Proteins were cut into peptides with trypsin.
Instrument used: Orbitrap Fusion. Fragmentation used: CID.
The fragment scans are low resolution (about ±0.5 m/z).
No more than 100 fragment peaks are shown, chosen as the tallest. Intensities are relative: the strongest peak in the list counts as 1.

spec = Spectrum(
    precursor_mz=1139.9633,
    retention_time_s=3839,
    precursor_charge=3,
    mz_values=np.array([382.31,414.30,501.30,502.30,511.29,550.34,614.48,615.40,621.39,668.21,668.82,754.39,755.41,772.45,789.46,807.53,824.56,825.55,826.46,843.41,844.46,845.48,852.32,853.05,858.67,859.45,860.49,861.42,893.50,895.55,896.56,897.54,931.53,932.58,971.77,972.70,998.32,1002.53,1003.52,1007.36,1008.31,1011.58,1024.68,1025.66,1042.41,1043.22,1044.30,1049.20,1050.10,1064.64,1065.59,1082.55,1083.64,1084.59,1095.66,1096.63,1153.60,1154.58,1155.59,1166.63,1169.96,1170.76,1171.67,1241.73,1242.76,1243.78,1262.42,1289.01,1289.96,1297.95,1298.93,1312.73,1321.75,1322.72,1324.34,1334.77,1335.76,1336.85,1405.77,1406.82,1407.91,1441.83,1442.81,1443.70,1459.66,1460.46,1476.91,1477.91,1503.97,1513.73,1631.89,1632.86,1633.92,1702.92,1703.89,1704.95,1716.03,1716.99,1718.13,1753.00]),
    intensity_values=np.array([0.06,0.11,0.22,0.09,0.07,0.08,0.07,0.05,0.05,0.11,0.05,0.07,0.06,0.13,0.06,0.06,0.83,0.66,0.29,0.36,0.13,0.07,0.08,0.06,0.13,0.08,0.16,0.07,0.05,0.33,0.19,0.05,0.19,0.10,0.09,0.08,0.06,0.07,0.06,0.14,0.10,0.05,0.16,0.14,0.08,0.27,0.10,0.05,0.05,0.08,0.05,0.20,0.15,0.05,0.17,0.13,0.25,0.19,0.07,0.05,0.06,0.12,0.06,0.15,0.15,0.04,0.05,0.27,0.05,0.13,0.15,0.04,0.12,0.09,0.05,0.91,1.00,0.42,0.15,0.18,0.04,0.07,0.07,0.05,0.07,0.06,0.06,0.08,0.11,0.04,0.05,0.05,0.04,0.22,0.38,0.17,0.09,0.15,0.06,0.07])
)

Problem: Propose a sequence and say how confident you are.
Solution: LTEGGAATAAPAAAPAPAAAAPAAAAPAAAEAPILSPAAR
Confidence: 0.99
Next best: none

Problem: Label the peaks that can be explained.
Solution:
mz,ion
414.30,y4
501.30,y5
502.30,y5 M+1
511.29,b6-H2O
614.48,y6
754.39,b9-H2O
772.45,b9
824.56,y8
843.41,b10
844.46,b10 M+1
858.67,y19^2+
895.55,y9
896.56,y9 M+1
971.77,b24^2+
1007.36,b25^2+
1011.58,b12
1024.68,y10
1049.20,y24^2+
1064.64,b13-H2O
1065.59,b13-H2O M+1
1082.55,b13
1083.64,b13 M+1
1095.66,y11
1096.63,y11 M+1
1153.60,b14
1154.58,b14 M+1
1166.63,y12
1297.95,b32^2+
1321.75,b16
1322.72,b16 M+1
1334.77,y14
1405.77,y15
1476.91,y16
1631.89,b20
1632.86,b20 M+1
1702.92,b21
1716.03,y19

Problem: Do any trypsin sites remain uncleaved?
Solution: Missed sites: 0.

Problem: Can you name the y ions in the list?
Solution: y4, y5, y6, y8, y9, y10, y11, y12, y14, y15, y16, y19 and y24.

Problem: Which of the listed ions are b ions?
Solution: b9, b10, b12, b13, b14, b16, b20, b21, b24, b25 and b32.